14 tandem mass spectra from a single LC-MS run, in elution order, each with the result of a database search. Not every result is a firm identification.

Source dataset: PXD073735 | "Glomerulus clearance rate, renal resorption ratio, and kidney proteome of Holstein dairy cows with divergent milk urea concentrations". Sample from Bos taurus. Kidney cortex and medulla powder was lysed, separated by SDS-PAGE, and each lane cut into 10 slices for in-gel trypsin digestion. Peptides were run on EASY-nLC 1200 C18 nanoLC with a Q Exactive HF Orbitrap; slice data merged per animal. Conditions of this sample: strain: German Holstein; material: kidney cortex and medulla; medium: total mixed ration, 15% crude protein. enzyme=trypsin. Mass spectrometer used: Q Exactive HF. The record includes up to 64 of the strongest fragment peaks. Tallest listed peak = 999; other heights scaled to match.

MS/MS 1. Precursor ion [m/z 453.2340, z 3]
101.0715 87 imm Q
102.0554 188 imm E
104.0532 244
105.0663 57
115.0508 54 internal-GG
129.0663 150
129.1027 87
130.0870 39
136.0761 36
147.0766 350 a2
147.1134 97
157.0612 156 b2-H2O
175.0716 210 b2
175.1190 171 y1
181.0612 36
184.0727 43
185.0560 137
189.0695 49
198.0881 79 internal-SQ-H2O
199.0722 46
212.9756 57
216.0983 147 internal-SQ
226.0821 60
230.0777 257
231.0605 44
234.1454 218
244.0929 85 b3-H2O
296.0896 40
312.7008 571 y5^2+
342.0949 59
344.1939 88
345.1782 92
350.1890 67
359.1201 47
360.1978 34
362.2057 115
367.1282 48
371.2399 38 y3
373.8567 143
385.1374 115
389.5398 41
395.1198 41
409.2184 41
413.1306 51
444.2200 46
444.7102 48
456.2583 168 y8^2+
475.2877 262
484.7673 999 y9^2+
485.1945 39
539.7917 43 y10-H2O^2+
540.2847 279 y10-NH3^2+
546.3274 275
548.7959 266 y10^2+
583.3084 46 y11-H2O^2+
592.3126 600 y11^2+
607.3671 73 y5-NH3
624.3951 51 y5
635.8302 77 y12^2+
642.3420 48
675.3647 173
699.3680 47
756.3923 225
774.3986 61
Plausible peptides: {"SSSQGGTEPRPVR": "very high, 99%"}
Share of listed intensity explained: 55%
Taxon: Bos taurus

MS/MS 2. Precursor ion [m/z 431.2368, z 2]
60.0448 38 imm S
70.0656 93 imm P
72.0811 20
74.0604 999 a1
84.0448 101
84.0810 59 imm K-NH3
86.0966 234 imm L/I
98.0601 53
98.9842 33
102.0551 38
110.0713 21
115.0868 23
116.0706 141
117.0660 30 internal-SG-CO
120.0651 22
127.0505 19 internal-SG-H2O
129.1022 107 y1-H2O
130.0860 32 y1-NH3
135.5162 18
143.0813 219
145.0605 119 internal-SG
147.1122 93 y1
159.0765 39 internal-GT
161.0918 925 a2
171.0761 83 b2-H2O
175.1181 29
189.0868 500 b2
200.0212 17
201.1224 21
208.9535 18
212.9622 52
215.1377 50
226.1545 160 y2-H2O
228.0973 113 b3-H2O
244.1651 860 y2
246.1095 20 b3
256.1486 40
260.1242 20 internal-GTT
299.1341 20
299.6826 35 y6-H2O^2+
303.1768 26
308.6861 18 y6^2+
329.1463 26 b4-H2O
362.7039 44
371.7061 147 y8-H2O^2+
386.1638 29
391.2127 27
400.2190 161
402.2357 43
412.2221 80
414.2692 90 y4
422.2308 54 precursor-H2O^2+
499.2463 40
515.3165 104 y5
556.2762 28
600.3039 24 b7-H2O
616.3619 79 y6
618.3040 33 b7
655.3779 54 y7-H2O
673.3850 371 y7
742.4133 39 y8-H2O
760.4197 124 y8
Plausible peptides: {"TSGTTGLPK": "very high, 98%"}
Share of listed intensity explained: 80%

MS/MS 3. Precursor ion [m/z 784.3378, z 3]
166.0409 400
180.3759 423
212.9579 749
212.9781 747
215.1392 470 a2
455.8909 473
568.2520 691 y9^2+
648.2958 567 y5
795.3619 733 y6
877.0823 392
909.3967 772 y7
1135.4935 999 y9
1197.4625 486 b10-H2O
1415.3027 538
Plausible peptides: {"ELEQHM[Oxidation]QTSDPENFQSEER with an M+1 precursor": "low, 55%"}

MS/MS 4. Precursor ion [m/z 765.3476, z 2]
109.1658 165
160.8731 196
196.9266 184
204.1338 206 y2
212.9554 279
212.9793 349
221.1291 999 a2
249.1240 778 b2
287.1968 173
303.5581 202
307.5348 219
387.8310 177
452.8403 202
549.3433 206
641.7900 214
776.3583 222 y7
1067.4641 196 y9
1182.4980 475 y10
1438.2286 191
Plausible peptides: {"TFVDQYGQ[Deamidated]RDDGK": "moderate, 70%", "TFVDQYGQR[Deamidated]DDGK": "very low, 10%"}
The peaks do not settle the modification site.

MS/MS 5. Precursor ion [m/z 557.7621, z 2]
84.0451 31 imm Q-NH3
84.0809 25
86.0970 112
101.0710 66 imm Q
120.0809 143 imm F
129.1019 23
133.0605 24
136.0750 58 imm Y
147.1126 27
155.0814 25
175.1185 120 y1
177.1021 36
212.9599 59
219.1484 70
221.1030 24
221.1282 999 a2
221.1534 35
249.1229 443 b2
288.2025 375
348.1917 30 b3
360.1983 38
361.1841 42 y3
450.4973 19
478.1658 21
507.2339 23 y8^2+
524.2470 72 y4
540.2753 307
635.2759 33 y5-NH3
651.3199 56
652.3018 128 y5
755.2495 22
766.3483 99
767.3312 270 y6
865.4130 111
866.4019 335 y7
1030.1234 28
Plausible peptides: {"TFVDQYGQ[Deamidated]R": "high, 95%"}
Share of listed intensity explained: 65%
Taxon: Bos taurus

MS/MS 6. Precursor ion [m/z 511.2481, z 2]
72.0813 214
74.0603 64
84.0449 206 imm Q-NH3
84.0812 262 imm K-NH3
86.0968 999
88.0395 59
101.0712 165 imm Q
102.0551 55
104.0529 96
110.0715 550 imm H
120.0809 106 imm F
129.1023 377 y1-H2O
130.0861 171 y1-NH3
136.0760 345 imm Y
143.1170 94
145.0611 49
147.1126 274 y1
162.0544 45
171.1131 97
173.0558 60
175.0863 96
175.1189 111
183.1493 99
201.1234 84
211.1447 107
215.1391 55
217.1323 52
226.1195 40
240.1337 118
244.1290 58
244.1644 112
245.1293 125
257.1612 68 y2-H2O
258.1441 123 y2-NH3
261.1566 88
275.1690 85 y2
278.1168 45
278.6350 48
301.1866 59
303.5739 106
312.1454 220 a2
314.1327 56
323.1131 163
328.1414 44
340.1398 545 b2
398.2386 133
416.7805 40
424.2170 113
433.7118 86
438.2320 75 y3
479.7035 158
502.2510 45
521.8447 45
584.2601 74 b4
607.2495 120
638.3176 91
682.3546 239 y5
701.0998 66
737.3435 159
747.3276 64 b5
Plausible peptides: {"HW[Oxidation]PFYQK": "low, 45%", "H[Oxidation]WPFYQK": "very low, 10%"}
The peaks do not settle the modification site.

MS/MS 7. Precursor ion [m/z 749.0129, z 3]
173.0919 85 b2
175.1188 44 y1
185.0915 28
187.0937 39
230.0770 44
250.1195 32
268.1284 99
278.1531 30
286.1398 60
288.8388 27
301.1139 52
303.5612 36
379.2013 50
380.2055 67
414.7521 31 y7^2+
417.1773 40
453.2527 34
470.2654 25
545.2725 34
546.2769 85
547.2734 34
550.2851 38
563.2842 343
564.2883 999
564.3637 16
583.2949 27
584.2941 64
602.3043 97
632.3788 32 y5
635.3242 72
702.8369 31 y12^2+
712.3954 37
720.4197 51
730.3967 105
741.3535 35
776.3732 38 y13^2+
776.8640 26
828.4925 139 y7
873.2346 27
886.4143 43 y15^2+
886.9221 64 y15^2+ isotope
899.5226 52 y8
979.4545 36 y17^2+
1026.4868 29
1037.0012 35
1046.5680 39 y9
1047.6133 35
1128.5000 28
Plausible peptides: {"TANDAGYFDNEM[Oxidation]APVEVKTR with an M+1 precursor": "very high, 98%"}
Share of listed intensity explained: 18%
Taxon: Bos taurus

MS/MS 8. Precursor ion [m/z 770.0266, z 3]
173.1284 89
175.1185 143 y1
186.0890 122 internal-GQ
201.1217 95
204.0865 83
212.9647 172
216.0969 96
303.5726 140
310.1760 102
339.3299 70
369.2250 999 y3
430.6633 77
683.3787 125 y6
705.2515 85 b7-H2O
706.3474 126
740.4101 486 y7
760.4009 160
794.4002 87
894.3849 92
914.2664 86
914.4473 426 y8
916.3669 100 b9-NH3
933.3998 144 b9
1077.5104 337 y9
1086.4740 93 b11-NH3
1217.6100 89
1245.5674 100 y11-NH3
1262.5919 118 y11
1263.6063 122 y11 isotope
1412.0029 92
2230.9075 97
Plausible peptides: {"N[Deamidated]GGYENSPLLGQYC[Propionamide]GSNLPPR": "moderate, 70%", "NGGYEN[Deamidated]SPLLGQYC[Propionamide]GSNLPPR": "very low, 20%"}
Taxon: Bos taurus

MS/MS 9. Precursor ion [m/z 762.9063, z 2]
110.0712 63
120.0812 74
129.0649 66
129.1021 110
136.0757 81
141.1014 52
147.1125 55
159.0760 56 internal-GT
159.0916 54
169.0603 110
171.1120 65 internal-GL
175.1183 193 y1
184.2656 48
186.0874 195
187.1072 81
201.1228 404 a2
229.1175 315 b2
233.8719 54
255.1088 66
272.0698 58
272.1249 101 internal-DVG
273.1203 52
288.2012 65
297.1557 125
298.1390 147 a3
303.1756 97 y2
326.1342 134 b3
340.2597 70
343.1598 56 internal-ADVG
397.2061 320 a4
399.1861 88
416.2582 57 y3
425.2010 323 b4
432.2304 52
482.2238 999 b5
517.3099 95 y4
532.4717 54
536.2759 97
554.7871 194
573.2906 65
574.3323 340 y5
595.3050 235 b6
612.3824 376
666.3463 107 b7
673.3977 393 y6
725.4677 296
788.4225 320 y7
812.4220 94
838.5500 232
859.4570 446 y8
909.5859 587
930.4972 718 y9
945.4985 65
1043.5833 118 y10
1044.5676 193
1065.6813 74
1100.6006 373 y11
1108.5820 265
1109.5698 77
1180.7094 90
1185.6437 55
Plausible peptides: {"EVD[Dehydrated]VGLAADVGTLQR": "high, 85%"}
Share of listed intensity explained: 59%

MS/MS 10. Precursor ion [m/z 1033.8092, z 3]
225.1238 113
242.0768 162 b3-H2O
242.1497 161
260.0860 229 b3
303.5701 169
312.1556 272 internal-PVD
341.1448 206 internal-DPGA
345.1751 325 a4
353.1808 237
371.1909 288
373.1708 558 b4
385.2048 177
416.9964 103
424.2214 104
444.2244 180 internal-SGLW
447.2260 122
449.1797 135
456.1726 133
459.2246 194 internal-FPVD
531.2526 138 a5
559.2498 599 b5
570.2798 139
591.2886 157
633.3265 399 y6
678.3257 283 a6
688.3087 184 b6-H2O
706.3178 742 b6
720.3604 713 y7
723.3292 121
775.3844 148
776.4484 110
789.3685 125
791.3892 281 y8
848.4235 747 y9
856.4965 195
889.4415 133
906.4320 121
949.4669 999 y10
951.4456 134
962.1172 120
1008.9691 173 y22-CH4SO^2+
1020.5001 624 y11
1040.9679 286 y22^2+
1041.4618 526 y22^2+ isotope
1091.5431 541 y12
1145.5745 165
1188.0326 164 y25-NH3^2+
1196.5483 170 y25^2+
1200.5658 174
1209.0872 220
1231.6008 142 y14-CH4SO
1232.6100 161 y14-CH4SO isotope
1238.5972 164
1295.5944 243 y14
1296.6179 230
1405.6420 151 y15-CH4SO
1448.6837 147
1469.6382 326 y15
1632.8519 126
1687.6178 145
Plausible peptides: {"DSGLWFPVDPGADASLC[Propionamide]GM[Oxidation]AATGASGTNSVR with an M+2 precursor": "very high, 99%"}
Share of listed intensity explained: 70%
Taxon: Bos taurus

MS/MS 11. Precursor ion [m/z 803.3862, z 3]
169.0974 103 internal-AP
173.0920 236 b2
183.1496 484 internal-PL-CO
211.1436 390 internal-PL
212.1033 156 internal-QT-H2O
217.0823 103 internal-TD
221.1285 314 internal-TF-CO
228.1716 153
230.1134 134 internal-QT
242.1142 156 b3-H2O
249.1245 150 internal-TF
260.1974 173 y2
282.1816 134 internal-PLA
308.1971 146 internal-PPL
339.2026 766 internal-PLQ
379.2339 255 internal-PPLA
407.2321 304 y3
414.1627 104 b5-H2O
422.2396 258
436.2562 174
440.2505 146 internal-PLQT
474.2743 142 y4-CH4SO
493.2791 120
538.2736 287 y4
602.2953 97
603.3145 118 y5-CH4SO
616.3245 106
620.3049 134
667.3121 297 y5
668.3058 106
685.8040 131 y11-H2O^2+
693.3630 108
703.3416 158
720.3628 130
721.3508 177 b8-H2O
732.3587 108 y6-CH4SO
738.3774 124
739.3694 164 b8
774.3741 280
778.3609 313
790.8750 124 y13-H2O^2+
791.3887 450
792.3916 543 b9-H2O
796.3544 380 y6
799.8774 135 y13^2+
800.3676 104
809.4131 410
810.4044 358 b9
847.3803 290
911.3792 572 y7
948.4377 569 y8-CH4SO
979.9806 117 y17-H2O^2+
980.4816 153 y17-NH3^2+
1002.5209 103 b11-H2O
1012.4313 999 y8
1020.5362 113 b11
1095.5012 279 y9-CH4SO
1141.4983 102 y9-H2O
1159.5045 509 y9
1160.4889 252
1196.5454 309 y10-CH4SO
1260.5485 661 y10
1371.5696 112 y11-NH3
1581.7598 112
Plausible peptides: {"ATSN[Deamidated]GPPLAPLQTFTDEEMM[Oxidation]IK": "moderate, 75%", "ATSNGPPLAPLQTFTDEEMM[Oxidation]IK with an M+1 precursor": "very low, 10%"}
Deamidation and a 13C precursor both add about 1 Da.

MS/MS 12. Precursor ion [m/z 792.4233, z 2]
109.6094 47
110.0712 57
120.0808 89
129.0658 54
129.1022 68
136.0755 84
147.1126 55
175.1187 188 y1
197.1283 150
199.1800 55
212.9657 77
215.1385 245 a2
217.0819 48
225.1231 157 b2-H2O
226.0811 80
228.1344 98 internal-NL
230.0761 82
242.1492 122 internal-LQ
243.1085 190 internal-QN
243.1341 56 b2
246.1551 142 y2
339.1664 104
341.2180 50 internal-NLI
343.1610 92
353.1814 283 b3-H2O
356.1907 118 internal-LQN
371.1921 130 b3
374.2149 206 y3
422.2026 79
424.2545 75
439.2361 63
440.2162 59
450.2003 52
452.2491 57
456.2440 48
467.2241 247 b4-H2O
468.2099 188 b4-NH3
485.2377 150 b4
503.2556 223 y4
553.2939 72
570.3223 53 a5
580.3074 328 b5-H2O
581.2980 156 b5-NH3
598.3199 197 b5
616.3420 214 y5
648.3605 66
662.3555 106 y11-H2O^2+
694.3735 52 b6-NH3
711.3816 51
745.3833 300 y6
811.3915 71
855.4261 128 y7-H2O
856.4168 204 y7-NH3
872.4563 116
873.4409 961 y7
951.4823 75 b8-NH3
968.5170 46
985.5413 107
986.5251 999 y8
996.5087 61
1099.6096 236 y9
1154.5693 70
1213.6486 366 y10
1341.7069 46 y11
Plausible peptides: {"ELQNLIQELQ[Deamidated]QAR": "high, 95%", "ELQNLIQELQQ[Deamidated]AR": "very low, 5%"}
The peaks do not settle the modification site.
Share of listed intensity explained: 76%
Taxon: Bos taurus

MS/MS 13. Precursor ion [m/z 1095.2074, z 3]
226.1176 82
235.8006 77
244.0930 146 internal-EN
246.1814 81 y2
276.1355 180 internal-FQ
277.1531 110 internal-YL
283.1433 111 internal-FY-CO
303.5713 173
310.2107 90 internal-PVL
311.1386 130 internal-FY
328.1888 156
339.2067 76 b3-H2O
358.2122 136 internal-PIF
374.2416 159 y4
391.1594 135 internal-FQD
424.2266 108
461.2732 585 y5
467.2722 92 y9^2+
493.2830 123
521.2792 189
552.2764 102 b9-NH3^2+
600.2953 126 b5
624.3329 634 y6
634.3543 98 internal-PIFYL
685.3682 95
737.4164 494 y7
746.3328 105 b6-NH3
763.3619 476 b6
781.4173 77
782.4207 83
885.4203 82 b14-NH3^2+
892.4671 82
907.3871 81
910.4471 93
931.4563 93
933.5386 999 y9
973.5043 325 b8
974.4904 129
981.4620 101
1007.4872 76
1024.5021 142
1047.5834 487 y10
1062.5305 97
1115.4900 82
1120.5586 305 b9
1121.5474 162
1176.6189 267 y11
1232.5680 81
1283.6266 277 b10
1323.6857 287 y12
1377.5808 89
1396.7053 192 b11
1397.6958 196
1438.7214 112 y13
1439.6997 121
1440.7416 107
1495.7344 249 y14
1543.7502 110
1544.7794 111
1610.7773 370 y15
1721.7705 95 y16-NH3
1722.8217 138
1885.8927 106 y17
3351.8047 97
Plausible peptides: {"LDKENYPIFYLFQDGDFENPVLYSGAVK with an M+2 precursor": "very high, 99%"}
Share of listed intensity explained: 71%
Taxon: Bos taurus

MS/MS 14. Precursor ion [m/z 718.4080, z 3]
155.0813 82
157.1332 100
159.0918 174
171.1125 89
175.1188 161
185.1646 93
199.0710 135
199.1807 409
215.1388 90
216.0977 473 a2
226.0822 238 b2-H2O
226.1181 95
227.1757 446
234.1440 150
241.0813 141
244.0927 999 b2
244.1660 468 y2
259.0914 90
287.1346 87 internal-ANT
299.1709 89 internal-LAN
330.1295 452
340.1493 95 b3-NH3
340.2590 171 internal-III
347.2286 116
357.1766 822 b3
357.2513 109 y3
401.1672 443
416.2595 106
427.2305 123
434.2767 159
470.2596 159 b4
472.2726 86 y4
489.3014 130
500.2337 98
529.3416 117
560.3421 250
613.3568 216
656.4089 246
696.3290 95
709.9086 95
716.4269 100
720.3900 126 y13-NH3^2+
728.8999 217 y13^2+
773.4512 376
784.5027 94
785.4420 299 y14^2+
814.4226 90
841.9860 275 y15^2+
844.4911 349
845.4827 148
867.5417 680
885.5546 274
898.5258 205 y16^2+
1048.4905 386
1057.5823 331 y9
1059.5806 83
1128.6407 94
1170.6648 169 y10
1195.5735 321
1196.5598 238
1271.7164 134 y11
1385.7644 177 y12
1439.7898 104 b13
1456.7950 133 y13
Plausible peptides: {"NEIIILANTINTELKDLPK with an M+1 precursor": "high, 90%"}
Share of listed intensity explained: 42%
Taxon: Bos taurus